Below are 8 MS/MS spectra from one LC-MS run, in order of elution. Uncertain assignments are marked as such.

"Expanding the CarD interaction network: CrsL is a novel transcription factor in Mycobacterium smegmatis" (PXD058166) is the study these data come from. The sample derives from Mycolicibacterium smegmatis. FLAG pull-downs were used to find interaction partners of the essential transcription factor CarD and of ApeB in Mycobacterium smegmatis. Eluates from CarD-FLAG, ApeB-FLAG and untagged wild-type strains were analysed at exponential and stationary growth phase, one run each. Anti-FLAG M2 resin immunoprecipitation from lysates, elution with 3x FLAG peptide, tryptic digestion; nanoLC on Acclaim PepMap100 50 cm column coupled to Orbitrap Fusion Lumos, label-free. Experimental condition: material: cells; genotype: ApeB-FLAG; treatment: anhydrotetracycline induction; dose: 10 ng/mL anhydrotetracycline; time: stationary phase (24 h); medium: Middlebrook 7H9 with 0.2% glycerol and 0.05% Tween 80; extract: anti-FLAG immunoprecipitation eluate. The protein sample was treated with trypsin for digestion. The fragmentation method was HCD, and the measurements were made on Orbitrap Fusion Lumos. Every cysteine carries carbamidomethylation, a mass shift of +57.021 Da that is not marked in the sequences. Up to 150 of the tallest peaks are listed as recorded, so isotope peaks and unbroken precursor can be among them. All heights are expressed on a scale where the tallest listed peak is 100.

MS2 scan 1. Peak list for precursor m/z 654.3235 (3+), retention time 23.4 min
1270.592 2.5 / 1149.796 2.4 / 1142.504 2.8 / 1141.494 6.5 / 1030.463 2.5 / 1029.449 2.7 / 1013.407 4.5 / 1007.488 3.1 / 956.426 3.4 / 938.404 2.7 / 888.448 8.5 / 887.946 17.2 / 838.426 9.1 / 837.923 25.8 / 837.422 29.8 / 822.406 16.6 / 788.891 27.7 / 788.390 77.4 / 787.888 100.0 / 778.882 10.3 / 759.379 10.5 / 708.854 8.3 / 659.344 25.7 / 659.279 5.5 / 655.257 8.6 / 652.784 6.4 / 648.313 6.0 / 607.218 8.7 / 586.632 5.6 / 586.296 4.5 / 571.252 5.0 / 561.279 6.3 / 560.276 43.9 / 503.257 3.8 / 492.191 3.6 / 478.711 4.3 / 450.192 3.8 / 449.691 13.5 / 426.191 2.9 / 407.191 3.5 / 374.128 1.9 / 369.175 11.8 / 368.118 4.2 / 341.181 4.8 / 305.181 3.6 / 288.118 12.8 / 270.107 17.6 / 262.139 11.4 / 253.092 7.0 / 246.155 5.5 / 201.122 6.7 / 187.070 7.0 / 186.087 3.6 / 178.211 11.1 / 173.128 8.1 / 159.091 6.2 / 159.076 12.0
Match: DATVGTAEAERDAQIQSAK (prob. 90%)
What each peak is: 159.076 a2, 187.070 b2, 201.122 y2-NH3, 270.107 b3-H2O, 288.118 b3, 305.181 y3, 369.175 b4-H2O, 648.313 prec-H2O 3+, 708.854 y13 2+, 759.379 y14 2+, 778.882 y15-H2O 2+, 787.888 y15 2+, 788.390 y15 2+ M+1, 788.891 y15 2+ M+2, 837.422 y16 2+, 837.923 y16 2+ M+1, 838.426 y16 2+ M+2, 887.946 y17 2+, 888.448 y17 2+ M+1

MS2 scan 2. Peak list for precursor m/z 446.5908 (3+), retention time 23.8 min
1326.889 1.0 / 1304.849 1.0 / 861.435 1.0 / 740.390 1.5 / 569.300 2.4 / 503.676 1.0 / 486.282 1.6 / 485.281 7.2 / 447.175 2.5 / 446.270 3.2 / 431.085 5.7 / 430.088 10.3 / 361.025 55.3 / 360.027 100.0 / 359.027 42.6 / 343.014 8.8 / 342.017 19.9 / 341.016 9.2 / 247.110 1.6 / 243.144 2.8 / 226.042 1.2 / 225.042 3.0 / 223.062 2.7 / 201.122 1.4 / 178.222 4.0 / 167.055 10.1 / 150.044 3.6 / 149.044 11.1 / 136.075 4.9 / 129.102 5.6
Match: GKLASPADLPAAAR (prob. 60%); else other (prob. 40%)
What each peak is: 243.144 y5 2+, 485.281 y5, 486.282 y5 M+1, 740.390 b8

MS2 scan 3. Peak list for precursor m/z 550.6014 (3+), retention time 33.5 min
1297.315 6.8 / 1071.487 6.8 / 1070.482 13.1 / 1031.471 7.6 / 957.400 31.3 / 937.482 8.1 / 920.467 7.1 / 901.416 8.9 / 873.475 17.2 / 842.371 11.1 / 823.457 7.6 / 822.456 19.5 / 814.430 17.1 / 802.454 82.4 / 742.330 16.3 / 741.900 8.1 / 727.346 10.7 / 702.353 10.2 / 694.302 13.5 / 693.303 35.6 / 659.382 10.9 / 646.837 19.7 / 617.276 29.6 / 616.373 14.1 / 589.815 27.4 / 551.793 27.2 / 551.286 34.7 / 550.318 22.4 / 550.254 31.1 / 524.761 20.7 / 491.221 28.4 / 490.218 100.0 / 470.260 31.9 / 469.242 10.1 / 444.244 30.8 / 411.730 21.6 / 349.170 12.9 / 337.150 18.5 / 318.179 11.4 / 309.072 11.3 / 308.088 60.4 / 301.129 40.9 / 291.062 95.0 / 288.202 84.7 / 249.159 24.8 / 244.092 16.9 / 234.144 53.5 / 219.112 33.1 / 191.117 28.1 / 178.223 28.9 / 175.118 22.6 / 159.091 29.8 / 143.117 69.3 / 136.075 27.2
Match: FAVVYIDDQSEHAR (prob. 99%)
What each peak is: 136.075 immonium Y, 175.118 y1, 191.117 a2, 219.112 b2, 318.179 b3, 617.276 y10 2+, 727.346 y6, 842.371 y7, 957.400 y8, 1070.482 y9, 1071.487 y9 M+1

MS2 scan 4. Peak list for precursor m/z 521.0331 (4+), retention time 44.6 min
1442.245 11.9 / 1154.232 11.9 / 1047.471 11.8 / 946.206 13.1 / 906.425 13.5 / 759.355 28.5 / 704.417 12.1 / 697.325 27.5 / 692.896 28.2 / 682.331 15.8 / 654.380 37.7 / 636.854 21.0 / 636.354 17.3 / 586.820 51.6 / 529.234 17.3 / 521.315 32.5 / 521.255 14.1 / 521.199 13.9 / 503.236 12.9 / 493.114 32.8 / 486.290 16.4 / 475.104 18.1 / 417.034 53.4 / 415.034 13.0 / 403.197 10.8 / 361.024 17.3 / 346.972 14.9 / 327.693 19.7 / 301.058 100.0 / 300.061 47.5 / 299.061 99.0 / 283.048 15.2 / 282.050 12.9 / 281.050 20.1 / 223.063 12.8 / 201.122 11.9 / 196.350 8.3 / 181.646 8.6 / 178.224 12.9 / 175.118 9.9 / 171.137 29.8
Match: ARGEDPALVDALLAADTARR (prob. 90%)
What each peak is: 175.118 y1, 529.234 b5, 586.820 y11 2+, 636.354 y12 2+, 636.854 y12 2+ M+1, 692.896 y13 2+, 697.325 b7

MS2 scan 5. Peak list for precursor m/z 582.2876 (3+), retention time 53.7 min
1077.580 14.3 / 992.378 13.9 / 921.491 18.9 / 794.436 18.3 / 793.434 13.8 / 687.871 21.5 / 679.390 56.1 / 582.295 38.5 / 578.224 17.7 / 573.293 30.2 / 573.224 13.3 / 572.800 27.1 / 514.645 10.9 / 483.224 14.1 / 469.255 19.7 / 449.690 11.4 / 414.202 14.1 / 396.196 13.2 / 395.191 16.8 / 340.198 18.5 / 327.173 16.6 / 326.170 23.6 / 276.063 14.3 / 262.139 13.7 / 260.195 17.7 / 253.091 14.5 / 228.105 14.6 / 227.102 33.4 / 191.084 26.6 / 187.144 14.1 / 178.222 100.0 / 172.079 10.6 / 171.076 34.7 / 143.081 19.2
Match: SMASGYAGVQNPLFFR (prob. 90%)
What each peak is: 191.084 a2, 340.198 y5 2+, 469.255 y3, 679.390 y5, 793.434 y6, 921.491 y7, 1077.580 y9

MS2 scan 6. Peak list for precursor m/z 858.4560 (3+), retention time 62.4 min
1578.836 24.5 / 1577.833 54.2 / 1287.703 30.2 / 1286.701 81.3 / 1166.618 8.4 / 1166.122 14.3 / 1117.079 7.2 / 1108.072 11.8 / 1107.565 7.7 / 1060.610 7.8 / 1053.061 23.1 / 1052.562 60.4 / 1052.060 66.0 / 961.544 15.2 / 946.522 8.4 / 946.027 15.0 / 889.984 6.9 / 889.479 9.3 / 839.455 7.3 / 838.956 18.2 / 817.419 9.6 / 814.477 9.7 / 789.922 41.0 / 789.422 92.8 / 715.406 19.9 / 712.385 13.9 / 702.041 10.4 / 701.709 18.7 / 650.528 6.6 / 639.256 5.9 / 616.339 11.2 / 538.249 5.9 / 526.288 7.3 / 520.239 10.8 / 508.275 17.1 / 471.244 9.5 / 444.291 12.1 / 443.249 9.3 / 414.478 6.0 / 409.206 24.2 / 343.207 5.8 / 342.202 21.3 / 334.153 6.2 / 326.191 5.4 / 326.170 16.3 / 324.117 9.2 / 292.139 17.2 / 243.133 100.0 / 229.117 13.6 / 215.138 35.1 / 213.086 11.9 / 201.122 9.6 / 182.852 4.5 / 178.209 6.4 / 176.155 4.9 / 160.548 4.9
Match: IEVEPDLTVPGHPEVFVVGDLVGR (prob. 99%)
What each peak is: 201.122 int TV, 213.086 int PD, 215.138 a2, 229.117 int EV, 243.133 b2, 292.139 int PGH, 326.170 int VEP, 342.202 b3, 343.207 b3 M+1, 443.249 a4, 444.291 y4, 471.244 b4, 526.288 int PDLTV, 616.339 y6, 712.385 y13 2+, 715.406 y7, 789.422 y15 2+, 789.922 y15 2+ M+1, 814.477 y8, 838.956 y16 2+, 839.455 y16 2+ M+1, 889.479 y17 2+, 889.984 y17 2+ M+1, 946.027 y18 2+, 946.522 y18 2+ M+1, 961.544 y9, 1052.060 y20 2+, 1052.562 y20 2+ M+1, 1053.061 y20 2+ M+2, 1060.610 y10, 1108.072 y21-NH3 2+, 1166.122 y22 2+, 1166.618 y22 2+ M+1, 1286.701 y12, 1287.703 y12 M+1, 1577.833 y15, 1578.836 y15 M+1

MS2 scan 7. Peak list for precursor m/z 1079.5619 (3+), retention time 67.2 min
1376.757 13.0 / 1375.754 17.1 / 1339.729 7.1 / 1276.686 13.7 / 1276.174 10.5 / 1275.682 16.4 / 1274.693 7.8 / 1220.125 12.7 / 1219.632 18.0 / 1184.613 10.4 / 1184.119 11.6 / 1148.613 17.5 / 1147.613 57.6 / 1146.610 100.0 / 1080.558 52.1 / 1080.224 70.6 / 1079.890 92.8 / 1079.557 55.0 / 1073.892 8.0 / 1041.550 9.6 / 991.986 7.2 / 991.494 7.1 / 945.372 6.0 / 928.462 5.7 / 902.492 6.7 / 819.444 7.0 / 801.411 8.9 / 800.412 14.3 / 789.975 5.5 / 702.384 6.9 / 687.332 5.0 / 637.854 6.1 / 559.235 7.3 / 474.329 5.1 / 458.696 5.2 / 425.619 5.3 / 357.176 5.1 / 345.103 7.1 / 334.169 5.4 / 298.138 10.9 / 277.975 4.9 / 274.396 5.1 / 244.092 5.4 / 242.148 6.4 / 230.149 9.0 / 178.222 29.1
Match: DSLQDKIAGLTLGGDDYVTKPFSLEEVVAR (prob. 90%)
What each peak is: 230.149 int TK, 242.148 int LQ, 244.092 int QD, 298.138 b3-H2O, 345.103 int GGDD, 357.176 int LQD, 559.235 b5, 637.854 y11 2+, 687.332 b6, 702.384 y6, 800.412 b7, 801.411 b7 M+1, 819.444 y14 2+, 902.492 y8, 928.462 b9, 991.494 y18 2+, 1041.550 b10, 1073.892 prec-NH3 3+, 1079.557 prec 3+, 1079.890 prec 3+ M+1, 1080.224 prec 3+ M+2, 1080.558 prec 3+ M+3, 1146.610 y10, 1147.613 y10 M+1, 1148.613 y10 M+2, 1274.693 y11, 1275.682 y24 2+, 1276.174 y24 2+ M+1, 1276.686 y24 2+ M+2, 1339.729 y25 2+, 1375.754 y12, 1376.757 y12 M+1

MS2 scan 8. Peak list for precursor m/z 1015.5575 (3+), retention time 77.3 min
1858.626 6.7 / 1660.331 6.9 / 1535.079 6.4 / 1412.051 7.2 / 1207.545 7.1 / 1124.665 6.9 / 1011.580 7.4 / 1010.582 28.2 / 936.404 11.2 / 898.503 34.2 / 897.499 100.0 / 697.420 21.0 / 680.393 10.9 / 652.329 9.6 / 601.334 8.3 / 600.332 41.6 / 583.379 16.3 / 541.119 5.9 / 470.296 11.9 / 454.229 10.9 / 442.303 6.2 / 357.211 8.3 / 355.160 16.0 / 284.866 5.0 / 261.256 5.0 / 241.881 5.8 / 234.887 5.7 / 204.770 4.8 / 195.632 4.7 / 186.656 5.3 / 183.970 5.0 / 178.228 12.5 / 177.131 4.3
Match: IGSLVINPGGPGESGVESALSLLPSLPQEVK (prob. 60%); else other (prob. 40%)
What each peak is: 355.160 int PQE, 357.211 y6 2+, 442.303 a5, 454.229 int PQEV, 470.296 b5, 583.379 b6, 600.332 y5, 601.334 y5 M+1, 652.329 int PSLPQE, 680.393 b7-NH3, 697.420 b7, 897.499 y8, 898.503 y8 M+1, 1010.582 y9, 1011.580 y9 M+1